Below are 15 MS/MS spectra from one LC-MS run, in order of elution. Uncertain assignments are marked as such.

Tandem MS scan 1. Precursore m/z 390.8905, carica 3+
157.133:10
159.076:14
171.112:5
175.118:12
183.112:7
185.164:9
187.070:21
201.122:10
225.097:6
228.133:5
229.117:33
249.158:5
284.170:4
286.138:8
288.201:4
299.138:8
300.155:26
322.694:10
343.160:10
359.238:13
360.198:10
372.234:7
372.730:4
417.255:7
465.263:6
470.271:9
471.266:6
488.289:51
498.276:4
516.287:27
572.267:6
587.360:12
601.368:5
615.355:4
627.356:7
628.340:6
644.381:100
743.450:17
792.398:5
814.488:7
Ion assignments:
175.12,y1 +R
288.20,y2 +L
644.38,y5 +ARE
322.69,y5++
286.14,b3 +DGL
627.36,y5-NH3
470.27,int LARE
Hits:
* DGLQLARELR	less likely, 25%
* QLN[Deamidated]KVLANGGR	less likely, 15%
* QLNKVLAN[Deamidated]GGR	less likely, 10%

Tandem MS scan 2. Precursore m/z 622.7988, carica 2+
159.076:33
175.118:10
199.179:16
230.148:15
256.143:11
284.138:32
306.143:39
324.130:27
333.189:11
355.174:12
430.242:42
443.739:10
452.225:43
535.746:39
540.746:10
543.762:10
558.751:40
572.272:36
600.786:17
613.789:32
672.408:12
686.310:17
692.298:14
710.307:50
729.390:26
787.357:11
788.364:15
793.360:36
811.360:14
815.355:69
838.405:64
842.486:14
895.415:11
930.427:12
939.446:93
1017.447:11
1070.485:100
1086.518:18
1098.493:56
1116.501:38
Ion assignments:
333.19,y2 +WK
430.24,y3 +P
710.31,y5 +E[Cation:Na]E
838.41,y6 +K
939.45,y7 +T
1086.52,y8 +F
543.76,y8++
572.27,y9++ +G
159.08,b2 +TG
306.14,b3 +F
686.31,b6 +TKE[Cation:Na]
815.36,b7 +E
1098.49,b9 +PW
692.30,y5-H2O
540.75,b9-H2O++
787.36,a7
1070.49,a9
613.79,prec-H2O++
230.15,int TK
256.14,int PW-CO
284.14,int PW
Hits:
* TGFTKEEPWK with a sodium ion in place of a proton (+21.982 Da) (unlocalised)	highly likely, 90%

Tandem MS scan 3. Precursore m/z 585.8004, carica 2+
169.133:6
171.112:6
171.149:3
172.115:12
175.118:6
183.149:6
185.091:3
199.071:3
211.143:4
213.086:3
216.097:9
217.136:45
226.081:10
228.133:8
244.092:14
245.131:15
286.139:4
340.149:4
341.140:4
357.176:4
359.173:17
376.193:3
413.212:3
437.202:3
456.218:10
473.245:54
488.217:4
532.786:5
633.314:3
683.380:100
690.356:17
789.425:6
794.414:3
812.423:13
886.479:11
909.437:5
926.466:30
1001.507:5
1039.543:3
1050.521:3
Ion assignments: no assignments
Hits: no peptide assigned

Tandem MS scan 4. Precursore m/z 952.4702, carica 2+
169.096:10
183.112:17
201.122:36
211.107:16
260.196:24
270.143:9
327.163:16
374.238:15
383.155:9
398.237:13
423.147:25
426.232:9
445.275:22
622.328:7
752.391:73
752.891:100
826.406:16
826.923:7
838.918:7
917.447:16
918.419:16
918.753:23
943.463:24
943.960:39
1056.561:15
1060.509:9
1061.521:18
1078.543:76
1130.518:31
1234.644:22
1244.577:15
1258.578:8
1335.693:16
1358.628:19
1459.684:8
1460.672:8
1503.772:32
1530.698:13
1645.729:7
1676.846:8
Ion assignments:
260.20,y2 +LK
374.24,y3 +N
445.28,y4 +A
1078.54,y10
1234.64,y12 +GV
1335.69,y13 +T
1503.77,y15 +PA
752.39,y15++
1530.70,b16
1061.52,y10-NH3
211.11,b2-H2O
383.16,b4-H2O
201.12,a2
943.46,prec-H2O++
943.96,prec-NH3++
169.10,int PA
270.14,int PAT
327.16,int PATG
426.23,int PATGV
752.89,y15++ isotope
Hits:
* EVGDPATGVPIGNTEANLK with a sodium ion in place of a proton (+21.982 Da); the site is not settled	about even, 40%

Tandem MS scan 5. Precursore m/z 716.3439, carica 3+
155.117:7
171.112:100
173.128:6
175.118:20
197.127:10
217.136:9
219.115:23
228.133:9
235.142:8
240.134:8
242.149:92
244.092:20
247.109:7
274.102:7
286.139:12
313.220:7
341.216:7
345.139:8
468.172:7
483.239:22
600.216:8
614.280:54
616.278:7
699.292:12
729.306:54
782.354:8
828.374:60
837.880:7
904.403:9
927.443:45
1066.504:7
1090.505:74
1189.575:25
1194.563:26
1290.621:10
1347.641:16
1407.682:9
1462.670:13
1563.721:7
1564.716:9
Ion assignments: no assignments
Hits: unassigned

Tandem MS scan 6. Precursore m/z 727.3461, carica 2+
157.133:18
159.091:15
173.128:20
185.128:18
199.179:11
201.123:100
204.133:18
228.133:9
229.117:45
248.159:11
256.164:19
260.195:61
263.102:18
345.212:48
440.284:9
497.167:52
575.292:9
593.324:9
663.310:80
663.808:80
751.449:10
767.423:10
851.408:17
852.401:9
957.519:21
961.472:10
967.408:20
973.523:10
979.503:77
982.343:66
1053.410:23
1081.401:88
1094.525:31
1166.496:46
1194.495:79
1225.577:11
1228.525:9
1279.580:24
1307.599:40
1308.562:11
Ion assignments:
260.20,y2 +LK
767.42,y7
979.50,y9 +PD
1094.53,y10 +D
1225.58,y11 +M
229.12,b2 +DL
982.34,b9
1081.40,b10 +V
1194.50,b11 +I
1307.60,b12 +L
201.12,a2
1053.41,a10
1166.50,a11
1279.58,a12
Hits:
* DLMDPDTGDVILK + a sodium ion in place of a proton (+21.982 Da) (site open)	highly likely, 90%

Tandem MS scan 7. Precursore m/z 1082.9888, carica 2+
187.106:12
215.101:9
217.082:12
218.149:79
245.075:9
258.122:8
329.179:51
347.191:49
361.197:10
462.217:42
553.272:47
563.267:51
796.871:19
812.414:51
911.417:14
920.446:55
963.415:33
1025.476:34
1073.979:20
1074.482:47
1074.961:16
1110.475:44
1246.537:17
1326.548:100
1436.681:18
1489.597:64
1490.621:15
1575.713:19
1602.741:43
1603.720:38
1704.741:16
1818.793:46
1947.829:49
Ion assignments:
218.15,y2 +AK
347.19,y3 +E
563.27,y5 +SE
1436.68,y12
796.87,y13++ +R
911.42,y15++ +ND
1025.48,y17++ +VE
215.10,b2 +N[Deamidated]V
963.42,b8
1110.48,b9 +F
1326.55,b11 +SE
1489.60,b12 +Y
1818.79,b15 +ISE
1947.83,b16 +E
329.18,y3-H2O
1575.71,y13-NH3
187.11,a2
1073.98,prec-H2O++
1074.48,prec-NH3++
217.08,int SE
Hits:
* N[Deamidated]VENDRYAFSEYISEEAK	almost certain, 99%
Cleavages seen: 12 of 17 | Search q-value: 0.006

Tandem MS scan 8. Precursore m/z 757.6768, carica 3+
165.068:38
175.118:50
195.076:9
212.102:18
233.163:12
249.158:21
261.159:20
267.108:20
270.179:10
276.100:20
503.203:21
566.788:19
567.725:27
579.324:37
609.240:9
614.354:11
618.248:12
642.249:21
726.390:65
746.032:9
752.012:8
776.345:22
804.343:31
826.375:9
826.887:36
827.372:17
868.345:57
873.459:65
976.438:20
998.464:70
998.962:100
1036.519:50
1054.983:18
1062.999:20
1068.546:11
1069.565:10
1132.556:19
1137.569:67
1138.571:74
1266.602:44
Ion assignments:
175.12,y1 +R
579.32,y4 +YLQ
726.39,y5 +F
873.46,y6 +F
1036.52,y7 +Y
1137.57,y8 +T
1266.60,y9 +E
826.38,y12++ +PE[Cation:Na]H
998.46,y16++
276.10,b2 +M[Oxidation]Q
868.35,b8
503.20,b9++ +H
567.73,b10++ +E
618.25,b11++ +T
212.10,b2-CH4SO
804.34,b8-CH4SO
609.24,b11-H2O++
267.11,int HE
998.96,y16++ isotope
1138.57,y8 isotope
Hits:
* M[Oxidation]QGSSLPEHETYFFYLQR with a sodium ion in place of a proton (+21.982 Da) (unlocalised)	highly likely, 90%

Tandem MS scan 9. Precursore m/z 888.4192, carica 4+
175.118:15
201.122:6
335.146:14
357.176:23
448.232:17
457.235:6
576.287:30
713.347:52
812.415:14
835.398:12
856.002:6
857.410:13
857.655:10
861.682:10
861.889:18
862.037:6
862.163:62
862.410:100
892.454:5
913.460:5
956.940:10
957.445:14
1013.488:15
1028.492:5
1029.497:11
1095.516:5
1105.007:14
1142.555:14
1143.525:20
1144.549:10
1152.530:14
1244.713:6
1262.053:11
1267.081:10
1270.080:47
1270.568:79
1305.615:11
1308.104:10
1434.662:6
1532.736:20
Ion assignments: no assignments
Hits: no peptide assigned

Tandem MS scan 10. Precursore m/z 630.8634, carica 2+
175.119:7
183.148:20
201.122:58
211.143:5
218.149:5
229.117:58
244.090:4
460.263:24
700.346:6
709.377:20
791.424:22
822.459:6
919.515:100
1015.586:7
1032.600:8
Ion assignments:
218.15,y2 +AK
709.38,y6
822.46,y7 +I
919.52,y8 +P
460.26,y8++
1032.60,y9 +L
229.12,b2 +DL
201.12,a2
183.15,int LP-CO
211.14,int LP
Hits:
* DLLPILEQVAK + a sodium ion in place of a proton (+21.982 Da) (site open)	highly likely, 90%

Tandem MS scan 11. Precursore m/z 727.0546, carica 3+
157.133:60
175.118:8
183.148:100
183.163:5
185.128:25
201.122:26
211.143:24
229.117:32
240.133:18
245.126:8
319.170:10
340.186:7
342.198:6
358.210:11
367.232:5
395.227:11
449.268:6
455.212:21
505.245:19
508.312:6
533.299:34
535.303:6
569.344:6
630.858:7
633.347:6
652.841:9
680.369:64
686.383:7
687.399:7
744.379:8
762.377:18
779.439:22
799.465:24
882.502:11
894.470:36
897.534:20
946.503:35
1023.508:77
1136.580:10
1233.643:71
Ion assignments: no assignments
Hits: unknown

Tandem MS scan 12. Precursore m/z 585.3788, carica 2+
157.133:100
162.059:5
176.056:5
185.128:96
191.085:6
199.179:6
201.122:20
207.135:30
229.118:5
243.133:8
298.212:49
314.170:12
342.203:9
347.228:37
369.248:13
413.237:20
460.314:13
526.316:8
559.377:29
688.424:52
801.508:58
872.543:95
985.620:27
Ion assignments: no assignments
Hits: none found

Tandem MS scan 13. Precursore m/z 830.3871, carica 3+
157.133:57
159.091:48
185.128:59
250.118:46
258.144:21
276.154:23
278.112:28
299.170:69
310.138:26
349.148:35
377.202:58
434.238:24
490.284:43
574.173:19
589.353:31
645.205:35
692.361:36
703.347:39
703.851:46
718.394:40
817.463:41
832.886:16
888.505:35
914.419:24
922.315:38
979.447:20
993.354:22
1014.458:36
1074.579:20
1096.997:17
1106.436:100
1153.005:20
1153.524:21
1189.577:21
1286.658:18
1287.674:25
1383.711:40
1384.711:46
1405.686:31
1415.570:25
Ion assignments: no assignments
Hits: no confident match

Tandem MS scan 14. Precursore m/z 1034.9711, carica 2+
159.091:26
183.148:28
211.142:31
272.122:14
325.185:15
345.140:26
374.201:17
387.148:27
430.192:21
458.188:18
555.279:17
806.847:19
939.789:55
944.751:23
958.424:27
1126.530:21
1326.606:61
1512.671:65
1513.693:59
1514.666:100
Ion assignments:
345.14,y2 +YY
555.28,y4 +PL
1126.53,y8
1326.61,y10 +AE
1512.67,y11 +W
272.12,b3 +VGD
387.15,b4 +D
1514.67,b13
183.15,int PL-CO
211.14,int PL
325.19,int NPL
159.09,immonium W
Hits:
* VGDDGLWAEDRWNPLYY	highly likely, 90%
Cleavages seen: 7 of 16 | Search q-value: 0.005

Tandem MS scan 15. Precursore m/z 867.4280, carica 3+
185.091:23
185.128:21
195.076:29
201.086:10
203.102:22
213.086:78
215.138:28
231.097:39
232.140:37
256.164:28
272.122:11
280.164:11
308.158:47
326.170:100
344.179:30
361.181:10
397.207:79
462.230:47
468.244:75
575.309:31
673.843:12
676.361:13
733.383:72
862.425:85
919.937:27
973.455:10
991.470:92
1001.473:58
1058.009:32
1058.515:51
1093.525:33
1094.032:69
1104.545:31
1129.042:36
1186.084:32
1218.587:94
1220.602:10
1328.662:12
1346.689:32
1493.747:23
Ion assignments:
232.14,y2 +GR
361.18,y3 +E
462.23,y4 +T
575.31,y5 +I
676.36,y6 +T
733.38,y7 +G
862.43,y8 +E
991.47,y9 +E
1104.55,y10 +L
973.46,y9-H2O
1058.52,b10-H2O
256.16,int ALA
326.17,int ITE-H2O
344.18,int ITE
Hits:
* NALAALYEETFRN[Deamidated]LEEGTITEGR isolated at M+2	about even, 50%
* N[Deamidated]ALAALYEETFRNLEEGTITEGR isolated at M+2	less likely, 35%
* NALAALYEETFRNLEEGTITEGR isolated at M+3	less likely, 5%
Either deamidation, or the instrument picked a heavier isotope.

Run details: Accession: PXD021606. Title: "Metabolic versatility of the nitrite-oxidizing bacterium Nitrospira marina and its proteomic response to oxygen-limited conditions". Taxonomy: Nitrospira marina Nb-295. Experimental condition: strain: Nb-295; material: cells. Digestion of the proteins employed trypsin. For these measurements the instrument was Q Exactive.